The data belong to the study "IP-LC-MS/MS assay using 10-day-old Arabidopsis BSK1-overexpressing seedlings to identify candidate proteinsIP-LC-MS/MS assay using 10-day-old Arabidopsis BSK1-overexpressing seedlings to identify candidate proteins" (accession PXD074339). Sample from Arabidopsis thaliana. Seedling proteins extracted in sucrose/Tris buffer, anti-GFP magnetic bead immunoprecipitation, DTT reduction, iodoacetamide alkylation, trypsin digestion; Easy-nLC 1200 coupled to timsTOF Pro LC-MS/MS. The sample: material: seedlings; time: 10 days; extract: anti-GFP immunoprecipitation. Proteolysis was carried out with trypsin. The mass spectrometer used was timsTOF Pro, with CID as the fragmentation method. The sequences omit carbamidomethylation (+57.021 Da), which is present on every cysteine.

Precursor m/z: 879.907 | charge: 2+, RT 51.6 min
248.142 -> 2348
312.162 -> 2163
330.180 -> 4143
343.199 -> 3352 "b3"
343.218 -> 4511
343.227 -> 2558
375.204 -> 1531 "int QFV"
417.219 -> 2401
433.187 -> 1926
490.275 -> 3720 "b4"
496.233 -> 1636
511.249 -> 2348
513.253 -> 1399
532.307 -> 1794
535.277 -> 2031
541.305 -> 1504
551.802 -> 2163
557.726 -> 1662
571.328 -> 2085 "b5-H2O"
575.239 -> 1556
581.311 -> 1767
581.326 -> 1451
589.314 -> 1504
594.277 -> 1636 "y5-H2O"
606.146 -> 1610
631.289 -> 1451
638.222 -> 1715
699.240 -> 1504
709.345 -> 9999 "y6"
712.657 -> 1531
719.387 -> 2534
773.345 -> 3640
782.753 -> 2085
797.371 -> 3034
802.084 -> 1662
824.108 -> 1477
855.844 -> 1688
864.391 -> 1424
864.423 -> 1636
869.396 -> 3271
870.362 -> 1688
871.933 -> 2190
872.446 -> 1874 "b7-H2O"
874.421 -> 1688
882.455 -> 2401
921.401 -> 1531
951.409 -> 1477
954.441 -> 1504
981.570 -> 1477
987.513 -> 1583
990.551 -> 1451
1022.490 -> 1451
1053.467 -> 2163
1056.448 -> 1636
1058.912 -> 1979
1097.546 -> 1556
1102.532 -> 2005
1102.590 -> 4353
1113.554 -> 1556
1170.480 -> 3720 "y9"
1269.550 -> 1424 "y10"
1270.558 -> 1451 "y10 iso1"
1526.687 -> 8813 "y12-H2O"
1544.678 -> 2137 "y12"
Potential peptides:
1. TIQFVDWCPTGFKC, 75%